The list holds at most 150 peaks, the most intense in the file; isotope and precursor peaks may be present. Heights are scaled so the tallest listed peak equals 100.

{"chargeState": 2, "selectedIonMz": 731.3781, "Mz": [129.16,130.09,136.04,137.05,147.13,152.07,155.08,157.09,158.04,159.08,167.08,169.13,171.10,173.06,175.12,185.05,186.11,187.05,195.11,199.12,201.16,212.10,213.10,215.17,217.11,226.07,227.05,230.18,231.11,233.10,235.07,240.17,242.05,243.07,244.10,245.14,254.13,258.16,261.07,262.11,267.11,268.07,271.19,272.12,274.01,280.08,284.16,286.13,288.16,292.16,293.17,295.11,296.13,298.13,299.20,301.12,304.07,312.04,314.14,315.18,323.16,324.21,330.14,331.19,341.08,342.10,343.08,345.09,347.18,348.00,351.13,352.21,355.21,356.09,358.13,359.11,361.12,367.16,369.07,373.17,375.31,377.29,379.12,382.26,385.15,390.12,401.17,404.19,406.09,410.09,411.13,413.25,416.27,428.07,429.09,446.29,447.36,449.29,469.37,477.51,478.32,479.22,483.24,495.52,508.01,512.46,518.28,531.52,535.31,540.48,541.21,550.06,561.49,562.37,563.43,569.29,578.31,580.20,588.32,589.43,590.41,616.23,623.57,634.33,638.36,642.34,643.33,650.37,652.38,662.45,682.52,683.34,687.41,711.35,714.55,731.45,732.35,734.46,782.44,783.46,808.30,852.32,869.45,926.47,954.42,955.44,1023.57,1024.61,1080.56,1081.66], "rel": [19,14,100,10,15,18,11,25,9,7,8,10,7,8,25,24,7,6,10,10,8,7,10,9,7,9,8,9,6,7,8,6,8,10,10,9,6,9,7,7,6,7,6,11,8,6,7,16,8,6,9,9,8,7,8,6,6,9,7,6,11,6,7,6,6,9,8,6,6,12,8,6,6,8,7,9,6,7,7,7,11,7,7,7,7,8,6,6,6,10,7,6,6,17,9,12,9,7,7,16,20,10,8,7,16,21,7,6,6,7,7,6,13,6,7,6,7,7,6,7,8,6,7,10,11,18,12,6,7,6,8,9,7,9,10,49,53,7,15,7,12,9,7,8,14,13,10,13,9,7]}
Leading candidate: ALVGPGSAS(ph)PVASIR [very high]
Monoisotopic mass: 1460.7388 Da; Observed mass: 1460.742 Da; Order not shown by the fragments: A1-L2, G6-S9, P10-V11
Annotated peaks: 157.09 a2+ or y1-H2O+, 167.08 b2-H2O+, 175.12 y1+, 185.05 b2+, 271.19 y2-NH3+, 284.16 b3+, 288.16 y2+, 323.16 b4-H2O+, 341.08 b4+, 375.31 y3+, 446.29 y4+, 561.49 y11++, 642.34 y6+, 682.52 parent-H3PO4++, 711.35 y7-H3PO4+, 782.44 y8-H3PO4+, 783.46 y8-H3PO4+ 13C, 869.45 y9-H3PO4+, 926.47 y10-H3PO4+, 1023.57 y11-H3PO4+, 1024.61 y10+, 1080.56 y12-H3PO4+, 1081.66 y12-H3PO4+ 13C

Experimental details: Sample origin: Mus musculus. Data acquired on Orbitrap Fusion Lumos. The fragment scans are low resolution (about ±0.5 m/z).